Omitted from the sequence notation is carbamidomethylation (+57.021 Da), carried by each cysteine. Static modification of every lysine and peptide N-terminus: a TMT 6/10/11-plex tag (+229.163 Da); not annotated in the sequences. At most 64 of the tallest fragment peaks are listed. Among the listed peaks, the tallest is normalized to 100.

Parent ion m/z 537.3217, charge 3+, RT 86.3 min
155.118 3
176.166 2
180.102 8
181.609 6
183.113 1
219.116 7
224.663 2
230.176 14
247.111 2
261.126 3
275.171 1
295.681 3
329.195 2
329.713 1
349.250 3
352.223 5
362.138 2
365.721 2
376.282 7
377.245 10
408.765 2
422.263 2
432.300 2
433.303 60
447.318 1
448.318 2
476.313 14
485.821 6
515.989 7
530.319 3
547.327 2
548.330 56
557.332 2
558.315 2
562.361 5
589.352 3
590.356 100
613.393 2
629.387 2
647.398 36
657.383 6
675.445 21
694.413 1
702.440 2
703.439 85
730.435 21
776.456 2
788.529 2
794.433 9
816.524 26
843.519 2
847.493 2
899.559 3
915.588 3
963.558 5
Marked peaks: b3 = 590.356, b4 = 703.439, y2 = 433.303, y3 = 548.330, y4 = 647.398, b5 = 816.524, y5-CH4SO = 730.435, a4 = 675.445, b2 = 476.313, b1 = 377.245, y5 = 794.433, y1 = 376.282, prec-CH4SO^3+ = 515.989, a3 = 562.361, b6 = 963.558, a1 = 349.250, y3-H2O = 530.319, b6-CH4SO = 899.559, a5 = 788.529, a2 = 448.318, y6-CH4SO = 843.519, y4-H2O = 629.387
Best hit: FVNILM(ox)VDGK
Conf.: 99%
Modified residues: oxidation on M6
Mass error: +7.3 ppm
Matched intensity: 82%
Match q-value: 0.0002
Protein match: Small ribosomal subunit protein uS7 (rpsG, P66607)
Protein positions: 26-35
Protein's organism: Escherichia coli

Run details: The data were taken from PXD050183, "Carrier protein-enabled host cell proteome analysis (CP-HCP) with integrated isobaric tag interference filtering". Species: Escherichia coli. Conditions of this sample: strain: DH5-alpha; material: cell lysate digest; medium: LB broth. Proteolysis: trypsin. Recorded with HCD fragmentation (instrument: Orbitrap Fusion).